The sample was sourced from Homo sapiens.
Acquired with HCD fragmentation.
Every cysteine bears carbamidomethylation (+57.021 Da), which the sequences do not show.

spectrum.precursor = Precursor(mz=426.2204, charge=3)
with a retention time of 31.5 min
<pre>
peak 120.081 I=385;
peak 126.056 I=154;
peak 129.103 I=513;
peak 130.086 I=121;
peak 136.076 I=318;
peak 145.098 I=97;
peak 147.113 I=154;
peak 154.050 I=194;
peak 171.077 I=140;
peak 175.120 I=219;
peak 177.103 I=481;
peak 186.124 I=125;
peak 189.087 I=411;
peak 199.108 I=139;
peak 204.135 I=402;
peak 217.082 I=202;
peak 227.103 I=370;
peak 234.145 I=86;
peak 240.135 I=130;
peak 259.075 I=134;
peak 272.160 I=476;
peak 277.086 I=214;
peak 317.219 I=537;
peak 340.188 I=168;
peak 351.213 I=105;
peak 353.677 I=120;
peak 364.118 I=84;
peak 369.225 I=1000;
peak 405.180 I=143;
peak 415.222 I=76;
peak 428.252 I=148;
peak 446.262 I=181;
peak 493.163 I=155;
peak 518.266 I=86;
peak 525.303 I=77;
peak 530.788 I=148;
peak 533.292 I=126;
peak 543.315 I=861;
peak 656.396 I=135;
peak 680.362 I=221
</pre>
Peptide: SEM(ox)EKIPEIGK
Est. probability: 99%
Other possibilities: none
Chemical formula: C54H93N13O20S
Calculated monoisotopic mass: 1275.6381 Da
Share of listed intensity explained: 61%
Protein: C-type lectin domain family 12 member A (CLEC12A, Q5QGZ9)
Residues: 16-26
Organism: Homo sapiens
Measured neutral mass: 1275.639 Da
Stretches of unproven order: S1-E2
Fragment assignments:
<pre>
peak 120.081 I=385 (none);
peak 126.056 I=154 (none);
peak 129.103 I=513 (y1-H2O);
peak 130.086 I=121 (y1-NH3);
peak 136.076 I=318 (none);
peak 145.098 I=97 (none);
peak 147.113 I=154 (y1);
peak 154.050 I=194 (none);
peak 171.077 I=140 (none);
peak 175.120 I=219 (none);
peak 177.103 I=481 (none);
peak 186.124 I=125 (y2-H2O);
peak 189.087 I=411 (a2);
peak 199.108 I=139 (int PE-CO);
peak 204.135 I=402 (y2);
peak 217.082 I=202 (b2);
peak 227.103 I=370 (int PE);
peak 234.145 I=86 (none);
peak 240.135 I=130 (none);
peak 259.075 I=134 (int EM(ox)-H2O);
peak 272.160 I=476 (y5(2+));
peak 277.086 I=214 (int EM(ox));
peak 317.219 I=537 (y3);
peak 340.188 I=168 (int IPE);
peak 351.213 I=105 (none);
peak 353.677 I=120 (none);
peak 364.118 I=84 (b3);
peak 369.225 I=1000 (none);
peak 405.180 I=143 (int M(ox)EK);
peak 415.222 I=76 (none);
peak 428.252 I=148 (y4-H2O);
peak 446.262 I=181 (y4);
peak 493.163 I=155 (b4);
peak 518.266 I=86 (int M(ox)EKI);
peak 525.303 I=77 (y5-H2O);
peak 530.788 I=148 (y9(2+));
peak 533.292 I=126 (none);
peak 543.315 I=861 (y5);
peak 656.396 I=135 (y6);
peak 680.362 I=221 (none)
</pre>